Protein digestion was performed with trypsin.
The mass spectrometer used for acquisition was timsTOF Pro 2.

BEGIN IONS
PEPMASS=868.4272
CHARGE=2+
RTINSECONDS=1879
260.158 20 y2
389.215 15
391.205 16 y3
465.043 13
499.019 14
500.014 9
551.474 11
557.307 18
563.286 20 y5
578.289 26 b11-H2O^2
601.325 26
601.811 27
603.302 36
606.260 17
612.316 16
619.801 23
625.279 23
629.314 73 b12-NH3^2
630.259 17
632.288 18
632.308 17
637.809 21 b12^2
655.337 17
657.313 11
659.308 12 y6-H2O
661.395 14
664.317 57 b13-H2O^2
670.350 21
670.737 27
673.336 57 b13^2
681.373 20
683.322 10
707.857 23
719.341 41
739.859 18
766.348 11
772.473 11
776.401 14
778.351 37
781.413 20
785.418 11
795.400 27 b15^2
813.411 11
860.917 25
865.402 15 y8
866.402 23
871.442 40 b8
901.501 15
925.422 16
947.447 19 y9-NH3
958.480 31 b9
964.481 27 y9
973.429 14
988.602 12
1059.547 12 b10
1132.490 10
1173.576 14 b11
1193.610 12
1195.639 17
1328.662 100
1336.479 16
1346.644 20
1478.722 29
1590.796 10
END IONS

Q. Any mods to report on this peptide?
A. No, none.

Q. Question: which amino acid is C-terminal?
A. Glutamine (Q).

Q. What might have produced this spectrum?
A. SAELNKEVSTNTAMIQ (very strong)

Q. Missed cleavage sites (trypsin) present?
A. It contains 1, located after K6.